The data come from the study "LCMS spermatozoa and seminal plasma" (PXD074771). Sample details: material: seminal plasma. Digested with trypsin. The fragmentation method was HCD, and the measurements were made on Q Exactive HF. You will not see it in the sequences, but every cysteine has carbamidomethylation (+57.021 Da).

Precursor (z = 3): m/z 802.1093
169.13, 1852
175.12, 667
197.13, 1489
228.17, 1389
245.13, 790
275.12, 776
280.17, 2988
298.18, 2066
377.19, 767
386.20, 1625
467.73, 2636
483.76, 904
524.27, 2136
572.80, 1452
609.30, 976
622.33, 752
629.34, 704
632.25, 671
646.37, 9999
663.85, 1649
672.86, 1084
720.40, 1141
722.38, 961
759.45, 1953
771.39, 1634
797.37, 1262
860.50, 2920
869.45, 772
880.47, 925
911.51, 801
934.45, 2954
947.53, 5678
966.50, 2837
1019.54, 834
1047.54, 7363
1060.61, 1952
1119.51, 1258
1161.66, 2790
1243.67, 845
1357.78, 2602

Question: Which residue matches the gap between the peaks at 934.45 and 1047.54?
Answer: Between the peaks lies a gap of 113.09, matching leucine or isoleucine (L/I), for which the residue mass is 113.08.

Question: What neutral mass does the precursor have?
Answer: The calculation (m/z − 1.00728) × 3 returns 2403.306 Da.

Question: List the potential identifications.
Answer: HHGPQTLYLPVTLSTIPVFQR
Confidence: very high, 99%

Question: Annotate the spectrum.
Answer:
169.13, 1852 int PV-28
175.12, 667 y_1
197.13, 1489 int PV
228.17, 1389 n/a
245.13, 790 n/a
275.12, 776 b_2
280.17, 2988 int PVT-18
298.18, 2066 int PVT
377.19, 767 b_7-18^2
386.20, 1625 b_7^2
467.73, 2636 b_8^2
483.76, 904 n/a
524.27, 2136 b_9^2
572.80, 1452 b_10^2
609.30, 976 n/a
622.33, 752 b_11^2
629.34, 704 y_5-17
632.25, 671 n/a
646.37, 9999 y_5
663.85, 1649 b_12-18^2
672.86, 1084 b_12^2
720.40, 1141 b_13-18^2
722.38, 961 n/a
759.45, 1953 y_6
771.39, 1634 b_7
797.37, 1262 n/a
860.50, 2920 y_7
869.45, 772 n/a
880.47, 925 n/a
911.51, 801 n/a
934.45, 2954 b_8
947.53, 5678 y_8
966.50, 2837 n/a
1019.54, 834 a_9
1047.54, 7363 b_9
1060.61, 1952 y_9
1119.51, 1258 n/a
1161.66, 2790 y_10
1243.67, 845 b_11
1357.78, 2602 y_12

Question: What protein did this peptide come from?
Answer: Neutral alpha-glucosidase AB (GANAB, F7C4H8), residues 807 to 827.

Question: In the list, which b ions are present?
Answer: b2, b7, b8, b9, b10, b11 and b12.

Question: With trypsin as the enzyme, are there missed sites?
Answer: No, none.

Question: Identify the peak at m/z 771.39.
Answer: The ion observed at m/z 771.39 is b_7. It represents the first 7 residues (HHGPQTL), charge 1+.